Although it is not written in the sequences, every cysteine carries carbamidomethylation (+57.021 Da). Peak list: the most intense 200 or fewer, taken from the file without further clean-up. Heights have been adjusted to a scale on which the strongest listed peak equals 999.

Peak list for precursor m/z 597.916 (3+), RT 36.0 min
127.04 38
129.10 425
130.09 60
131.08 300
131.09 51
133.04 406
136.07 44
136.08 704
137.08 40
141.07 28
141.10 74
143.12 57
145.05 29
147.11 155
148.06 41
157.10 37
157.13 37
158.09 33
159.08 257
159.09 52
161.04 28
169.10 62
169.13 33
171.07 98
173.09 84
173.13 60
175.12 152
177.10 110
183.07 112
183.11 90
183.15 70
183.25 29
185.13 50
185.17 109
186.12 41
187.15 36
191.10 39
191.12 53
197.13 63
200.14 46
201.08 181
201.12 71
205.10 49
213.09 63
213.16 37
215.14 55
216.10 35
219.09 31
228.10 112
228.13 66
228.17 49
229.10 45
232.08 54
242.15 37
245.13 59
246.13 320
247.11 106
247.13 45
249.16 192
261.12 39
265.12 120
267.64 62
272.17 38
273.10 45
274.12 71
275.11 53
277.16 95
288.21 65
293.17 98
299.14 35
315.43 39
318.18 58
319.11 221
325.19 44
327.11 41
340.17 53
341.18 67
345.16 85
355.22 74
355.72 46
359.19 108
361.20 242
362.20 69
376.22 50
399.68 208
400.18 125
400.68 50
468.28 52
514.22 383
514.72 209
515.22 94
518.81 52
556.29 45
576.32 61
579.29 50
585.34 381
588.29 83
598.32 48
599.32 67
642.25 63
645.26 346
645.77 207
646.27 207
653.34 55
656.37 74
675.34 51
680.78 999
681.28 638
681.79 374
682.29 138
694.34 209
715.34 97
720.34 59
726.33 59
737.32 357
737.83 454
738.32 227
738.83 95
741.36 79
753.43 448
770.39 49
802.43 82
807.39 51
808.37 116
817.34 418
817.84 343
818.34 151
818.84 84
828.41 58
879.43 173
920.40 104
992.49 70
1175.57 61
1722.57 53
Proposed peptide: SACLAFDNDRFCCR
Probability: 99%
Theoretical neutral mass: 1790.7287 Da; Explained intensity: 44%; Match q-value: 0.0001; Measured neutral mass: 1790.726 Da; Order not shown by the fragments: S1-A2, F6-D7, N8-D9, F11-C13
Interpreted peaks: 680.78 y10 2+, 681.28 y10 2+ isotope, 737.83 y11 2+ isotope, 817.34 y12 2+, 133.04 Imm-C(cam), 514.22 y7 2+, 681.79 y10 2+ 2nd isotope, 737.32 y11 2+, 645.26 y9 2+, 817.84 y12 2+ isotope, 131.08 a2, 159.08 b2, 319.11 b3, 514.72 y7 2+ isotope, 399.68 y5 2+, 646.27 y9 2+ 2nd isotope, 645.77 y9 2+ isotope, 175.12 y1, 818.34 y12 2+ 2nd isotope, 682.29 y10 2+ 3rd isotope, 400.18 y5 2+ isotope, 515.22 y7 2+ 2nd isotope, 345.16 int. ACL, 818.84 y12 2+ 3rd isotope, 642.25 y4, 400.68 y5 2+ 2nd isotope, 158.09 y1-NH3, 141.07 b2-H2O

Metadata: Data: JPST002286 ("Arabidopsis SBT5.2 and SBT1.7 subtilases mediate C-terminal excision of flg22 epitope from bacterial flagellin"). Conditions of this sample: organism: Arabidopsis thaliana; strain: Columbia; material: submerged culture medium; genotype: wild type; medium: B5 liquid medium with 1% sucrose; extract: Lys-C/trypsin digest. Digest: trypsin. Mass spectrometer: Q Exactive. Fragmentation method: HCD.